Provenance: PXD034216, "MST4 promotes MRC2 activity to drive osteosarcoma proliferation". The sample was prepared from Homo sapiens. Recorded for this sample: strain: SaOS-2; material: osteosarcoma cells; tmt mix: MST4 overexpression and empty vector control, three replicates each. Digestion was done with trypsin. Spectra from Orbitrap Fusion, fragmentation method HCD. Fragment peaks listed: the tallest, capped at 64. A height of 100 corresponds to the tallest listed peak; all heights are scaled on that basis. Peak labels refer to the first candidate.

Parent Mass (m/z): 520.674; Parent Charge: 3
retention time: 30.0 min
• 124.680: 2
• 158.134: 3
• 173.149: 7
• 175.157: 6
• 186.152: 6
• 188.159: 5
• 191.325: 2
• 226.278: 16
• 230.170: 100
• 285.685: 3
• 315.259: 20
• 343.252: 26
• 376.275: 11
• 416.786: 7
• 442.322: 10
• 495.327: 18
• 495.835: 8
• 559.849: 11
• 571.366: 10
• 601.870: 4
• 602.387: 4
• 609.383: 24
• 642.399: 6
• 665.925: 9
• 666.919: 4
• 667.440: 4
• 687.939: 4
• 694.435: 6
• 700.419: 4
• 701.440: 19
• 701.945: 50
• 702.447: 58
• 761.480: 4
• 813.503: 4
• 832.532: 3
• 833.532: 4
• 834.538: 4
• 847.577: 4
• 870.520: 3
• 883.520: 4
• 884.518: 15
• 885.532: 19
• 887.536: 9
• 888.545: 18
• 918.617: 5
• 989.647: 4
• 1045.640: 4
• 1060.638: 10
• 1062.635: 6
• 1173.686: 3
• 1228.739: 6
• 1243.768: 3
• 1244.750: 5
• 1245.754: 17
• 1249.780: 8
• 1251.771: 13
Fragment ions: y1 +K(+229.16) (376.275), y3 +NK(+229.16) (847.577), y4 +A (918.617), y5 +A (989.647), y5 2+ (495.327), y6 2+ +E (559.849), y7 2+ +V (609.383), b1 +(+229.16)-I (343.252), b2 +V (442.322), b3 +E (571.366), b4 +A (642.399), a1 (315.259), intact tag (230.170)
Likeliest peptide: (+229.16)-IVEAANK(+229.16)K(+229.16) (99%)
Chemical formula: C62[13C]12H129N14[15N]3O18
Theoretical neutral mass: 1559.0015 Da
Bonds covered: 6 of 7
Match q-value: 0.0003
Taxon: Homo sapiens
Precursor neutral mass: 1559.000 Da
Stretches of unproven order: N6-K7